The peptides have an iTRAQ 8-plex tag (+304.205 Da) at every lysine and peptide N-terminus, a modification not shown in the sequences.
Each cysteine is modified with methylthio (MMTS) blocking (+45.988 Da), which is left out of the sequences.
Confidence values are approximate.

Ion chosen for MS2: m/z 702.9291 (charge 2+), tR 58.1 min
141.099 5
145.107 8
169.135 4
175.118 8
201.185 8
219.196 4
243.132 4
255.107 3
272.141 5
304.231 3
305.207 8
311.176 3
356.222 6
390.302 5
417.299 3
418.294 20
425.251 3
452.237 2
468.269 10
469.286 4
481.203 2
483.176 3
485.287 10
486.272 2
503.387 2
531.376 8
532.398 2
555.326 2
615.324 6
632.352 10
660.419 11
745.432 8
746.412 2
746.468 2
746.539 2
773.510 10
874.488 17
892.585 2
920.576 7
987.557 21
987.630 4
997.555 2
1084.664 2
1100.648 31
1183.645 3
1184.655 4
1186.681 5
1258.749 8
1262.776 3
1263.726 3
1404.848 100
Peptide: LLELFPVNR (confidence 0.99)
Mods: only the fixed ones
Calculated mass: 1403.8443 Da
Matched intensity: 59%
Bond coverage: 6 of 8
Protein match: eIF5-mimic protein 1 (BZW2, Q9Y6E2)
Location: 216-224
Neutral mass: 1403.844 Da
Explained peaks:
  175.118 y1
  390.302 a1
  418.294 b1
  485.287 y4
  503.387 a2
  531.376 b2
  615.324 y5-NH3
  632.352 y5
  660.419 b3
  745.432 y6
  773.510 b4
  874.488 y7
  920.576 b5
  987.557 y8
  1404.848 precursor

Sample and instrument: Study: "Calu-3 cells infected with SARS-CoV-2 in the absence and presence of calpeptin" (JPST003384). Sample from Homo sapiens. The digest was prepared with trypsin. Spectra from TripleTOF 5600.